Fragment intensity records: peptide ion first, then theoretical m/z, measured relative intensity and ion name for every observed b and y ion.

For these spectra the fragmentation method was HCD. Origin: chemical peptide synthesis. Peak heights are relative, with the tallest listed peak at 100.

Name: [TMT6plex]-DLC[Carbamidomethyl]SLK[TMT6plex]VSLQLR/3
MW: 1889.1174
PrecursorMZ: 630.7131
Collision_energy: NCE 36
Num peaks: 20
175.119 100 y1
288.203 9 y2
345.197 64 b1
458.281 18 b2
536.856 18 y7 2+
588.347 82 b6 2+
593.398 9 y8 2+
616.378 36 y5
618.312 18 b3
636.914 18 y9 2+
637.881 45 b7 2+
681.397 73 b8 2+
705.344 27 b4
715.446 27 y6
716.929 27 y10 2+
737.939 45 b9 2+
773.471 82 y11 2+
801.968 100 b10 2+
818.428 9 b5
858.510 55 b11 2+

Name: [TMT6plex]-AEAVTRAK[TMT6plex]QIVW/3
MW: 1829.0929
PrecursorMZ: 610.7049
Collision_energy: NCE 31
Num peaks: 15
205.097 59 y1
301.207 24 b1
304.166 45 y2
429.256 38 b6 2+
430.250 52 b2
501.287 38 b3
600.355 83 b4
615.880 14 y8 2+
665.414 17 y9 2+
700.932 100 y10 2+
707.433 31 b9 2+
763.975 69 b10 2+
765.454 55 y11 2+
813.509 69 b11 2+
973.603 28 y6

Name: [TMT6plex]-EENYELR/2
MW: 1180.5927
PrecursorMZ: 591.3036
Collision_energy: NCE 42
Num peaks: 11
175.119 84 y1
288.203 100 y2
359.213 25 b1
417.246 6 y3
488.255 25 b2
580.309 6 y4
602.298 78 b3
694.352 15 y5
765.362 47 b4
823.394 16 y6
894.404 55 b5